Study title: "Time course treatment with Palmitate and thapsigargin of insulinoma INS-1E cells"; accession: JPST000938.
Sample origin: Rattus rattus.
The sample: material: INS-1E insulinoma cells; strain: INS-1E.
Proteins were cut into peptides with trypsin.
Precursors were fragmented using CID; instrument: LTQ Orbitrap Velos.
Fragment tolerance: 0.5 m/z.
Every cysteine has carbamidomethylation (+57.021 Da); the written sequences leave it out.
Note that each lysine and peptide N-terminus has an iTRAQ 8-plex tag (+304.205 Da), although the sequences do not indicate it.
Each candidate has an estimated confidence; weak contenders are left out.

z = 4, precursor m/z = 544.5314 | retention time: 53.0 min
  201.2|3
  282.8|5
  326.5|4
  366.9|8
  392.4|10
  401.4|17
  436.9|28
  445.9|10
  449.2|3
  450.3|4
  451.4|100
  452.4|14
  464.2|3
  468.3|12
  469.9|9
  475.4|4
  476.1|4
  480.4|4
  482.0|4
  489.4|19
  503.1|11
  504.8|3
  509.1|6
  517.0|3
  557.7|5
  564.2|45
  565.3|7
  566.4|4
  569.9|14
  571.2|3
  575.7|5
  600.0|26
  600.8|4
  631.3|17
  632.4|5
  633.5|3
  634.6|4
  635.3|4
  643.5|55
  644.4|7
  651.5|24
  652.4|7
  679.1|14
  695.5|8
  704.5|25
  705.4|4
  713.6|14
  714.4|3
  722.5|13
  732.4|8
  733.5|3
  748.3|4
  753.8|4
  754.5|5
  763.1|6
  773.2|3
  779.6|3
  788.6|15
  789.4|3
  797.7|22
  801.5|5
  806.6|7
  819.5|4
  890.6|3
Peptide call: YYTSASGDEM(+15.99)VSLK, firm, 99%
PTMs: oxidation on M10; Elemental formula: C81[13C]14H151N21[15N]2O32S; Mass error: -2.8 ppm; Precursor neutral mass: 2174.096 Da
Labelled peaks:
  445.9 b(5)^2+
  451.4 y(1)
  452.4 y(1) isotope
  468.3 b(1)
  489.4 b(6)^2+
  600.0 y(8)^2+
  631.3 b(2)
  632.4 b(2) isotope
  643.5 y(9)^2+
  651.5 y(3)
  652.4 y(3) isotope
  679.1 y(10)^2+
  704.5 b(10)-H2O^2+ or a(3)
  713.6 b(10)^2+ or y(11)-H2O^2+
  722.5 y(11)^2+
  732.4 b(3)
  797.7 b(12)-H2O^2+
  801.5 b(4)-H2O
  819.5 b(4)
  890.6 b(5)